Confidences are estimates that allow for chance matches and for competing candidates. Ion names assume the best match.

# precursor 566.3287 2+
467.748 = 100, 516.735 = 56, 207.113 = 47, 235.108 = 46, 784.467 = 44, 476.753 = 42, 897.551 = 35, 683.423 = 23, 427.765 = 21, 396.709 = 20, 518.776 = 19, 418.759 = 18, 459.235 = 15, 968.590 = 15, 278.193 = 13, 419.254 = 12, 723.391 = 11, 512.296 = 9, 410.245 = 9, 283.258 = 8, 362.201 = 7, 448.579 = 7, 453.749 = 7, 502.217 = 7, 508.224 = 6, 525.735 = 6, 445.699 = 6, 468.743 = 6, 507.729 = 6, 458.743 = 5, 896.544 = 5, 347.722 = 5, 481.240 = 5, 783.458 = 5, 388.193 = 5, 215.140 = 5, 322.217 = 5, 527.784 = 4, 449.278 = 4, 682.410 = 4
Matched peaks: 283.258 [y2 +K[Label:2H(4)]K[Label:2H(4)]]; 683.423 [y6]; 784.467 [y7 +T]; 897.551 [y8 +L]; 449.278 [y8++]; 968.590 [y9 +A]; 235.108 [b2 +YA]; 207.113 [a2]
Proposed peptide: YALTGDEVK[Label:2H(4)]K[Label:2H(4)]
Estimated probability: 99%
Modified residues: a SILAC label on K9 and a SILAC label on K10 | Monoisotopic mass: 1130.6423 Da | Precursor error: +0.5 ppm | Share of listed intensity explained: 33% | Cleavages seen: 5 of 9 | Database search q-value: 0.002

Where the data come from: The sample derives from Homo sapiens. The sample: strain: Jurkat (CD22BBz CAR clone) co-incubated with NALM6; material: cells; time: 15 min co-incubation; extract: phosphopeptides (TiO2 and Fe-NTA enrichment); fraction: high pH fraction 11. The protease here was trypsin. Fragmentation was carried out by HCD, with Q Exactive HF-X as the instrument.